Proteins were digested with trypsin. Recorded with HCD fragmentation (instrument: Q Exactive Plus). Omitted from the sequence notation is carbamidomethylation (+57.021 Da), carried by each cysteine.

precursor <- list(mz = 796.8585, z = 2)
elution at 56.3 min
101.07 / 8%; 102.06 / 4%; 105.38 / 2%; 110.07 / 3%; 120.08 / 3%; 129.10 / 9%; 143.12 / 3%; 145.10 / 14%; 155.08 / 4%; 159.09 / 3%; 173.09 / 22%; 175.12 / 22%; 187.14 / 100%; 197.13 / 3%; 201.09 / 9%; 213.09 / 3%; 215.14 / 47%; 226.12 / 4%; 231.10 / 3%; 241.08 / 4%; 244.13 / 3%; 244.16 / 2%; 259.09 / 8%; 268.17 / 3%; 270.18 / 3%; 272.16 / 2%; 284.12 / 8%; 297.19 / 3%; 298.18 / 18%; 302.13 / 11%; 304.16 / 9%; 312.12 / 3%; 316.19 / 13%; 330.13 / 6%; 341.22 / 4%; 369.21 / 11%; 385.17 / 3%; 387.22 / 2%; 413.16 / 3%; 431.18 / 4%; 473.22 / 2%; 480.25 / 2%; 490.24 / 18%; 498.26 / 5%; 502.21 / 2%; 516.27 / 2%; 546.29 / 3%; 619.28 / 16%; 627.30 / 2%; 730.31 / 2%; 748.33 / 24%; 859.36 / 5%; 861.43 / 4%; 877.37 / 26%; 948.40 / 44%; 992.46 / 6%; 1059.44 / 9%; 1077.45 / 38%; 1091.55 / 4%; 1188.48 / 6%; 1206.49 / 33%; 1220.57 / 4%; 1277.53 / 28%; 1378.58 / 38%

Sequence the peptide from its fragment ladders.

For precursor m/z 796.8585 and charge 2+: neutral mass 1591.702 Da.

y ladder (C-terminus first), start = water + proton (19.018):
y1 175.12: +156.10 = R
y2 304.16: +129.04 = E
y3 490.24: +186.08 = W
y4 619.28: +129.04 = E
y5 748.33: +129.05 = E
y6 877.37: +129.04 = E
y7 948.40: +71.03 = A
y8 1077.45: +129.05 = E
y9 1206.49: +129.04 = E
y10 1277.53: +71.04 = A
y11 1378.58: +101.05 = T
MH+ - last y ion: 214.13 = tentatively L/I + T, order unknown

b ladder (N-terminus first), start = proton (1.007):
b2 215.14: +214.13 = tentatively L/I + T, order unknown
b3 316.19: +101.05 = T
b4 387.22: +71.03 = A
b5 516.27: +129.05 = E

Partial sequence: [gap 214.13]TAEEAEEEWER.

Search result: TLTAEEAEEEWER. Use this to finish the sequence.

Gap 214.13 -> TL (214.132)
The peptide's calculated mass is 1591.700 Da.

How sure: 99%
Interpreted peaks:
175.12: y1
304.16: y2
490.24: y3
619.28: y4
748.33: y5
877.37: y6
948.40: y7
1077.45: y8
1206.49: y9
1277.53: y10
1378.58: y11
215.14: b2
316.19: b3
387.22: b4
516.27: b5
473.22: y3-NH3
730.31: y5-H2O
859.36: y6-H2O
1059.44: y8-H2O
1188.48: y9-H2O
197.13: b2-H2O
298.18: b3-H2O
369.21: b4-H2O
498.26: b5-H2O
627.30: b6-H2O
187.14: a2
145.10: int. TA-CO
155.08: int. TA-H2O
173.09: int. TA
201.09: int. AE
231.10: int. EE-CO
241.08: int. EE-H2O
259.09: int. EE
284.12: int. TAE-H2O
302.13: int. TAE
312.12: int. AEE-H2O
330.13: int. AEE
431.18: int. TAEE
102.06: imm. E
159.09: imm. W